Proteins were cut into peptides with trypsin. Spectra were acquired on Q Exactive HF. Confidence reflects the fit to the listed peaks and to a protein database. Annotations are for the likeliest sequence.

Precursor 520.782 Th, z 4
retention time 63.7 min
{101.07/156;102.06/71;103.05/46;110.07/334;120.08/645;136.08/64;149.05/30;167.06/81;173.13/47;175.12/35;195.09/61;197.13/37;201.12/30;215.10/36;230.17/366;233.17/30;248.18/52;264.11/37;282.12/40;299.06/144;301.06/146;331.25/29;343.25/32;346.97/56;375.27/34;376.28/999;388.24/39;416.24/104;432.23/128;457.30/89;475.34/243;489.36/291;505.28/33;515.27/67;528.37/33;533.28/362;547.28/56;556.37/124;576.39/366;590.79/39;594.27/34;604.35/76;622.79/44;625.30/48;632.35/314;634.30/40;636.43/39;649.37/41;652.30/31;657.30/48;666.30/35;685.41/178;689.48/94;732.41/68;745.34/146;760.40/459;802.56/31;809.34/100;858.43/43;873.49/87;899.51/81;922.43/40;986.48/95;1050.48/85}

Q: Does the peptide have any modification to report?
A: Yes. Modification list: a TMT 6/10/11-plex tag on the N-terminus, oxidation on M4 and a TMT 6/10/11-plex tag on K14.

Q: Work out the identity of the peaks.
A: y1 (376.28) | immonium F (120.08) | whole tag (230.17) | immonium H (110.07) | y2 (489.36) | immonium Q (101.07) | b5-CH4SO (745.34) | b2 (416.24) | b5 (809.34) | b7-CH4SO (986.48) | b7 (1050.48) | immonium E (102.06) | b3 (547.28) | b10-H2O^2+ (657.30) | b9^2+ (622.79) | b6-CH4SO (858.43) | b6 (922.43) | int(HGS) (282.12) | y3 (636.43) | a2 (388.24) | int(HGS-H2O) (264.11) | b10^2+ (666.30) | b8^2+ (594.27)

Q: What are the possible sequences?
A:
* [TMT6plex]-GEMM[Oxidation]DLQHGSLFLK[TMT6plex] (95%)
Likely also present: [TMT6plex]-SDTVQLLTVK[TMT6plex] [z=3] - b2 (432.23) | y2 (475.34) | b3 (533.28) | y3 (576.39) | b4 (632.35) | y4 (689.48) | b5 (760.40) | y5 (802.56) | b6 (873.49)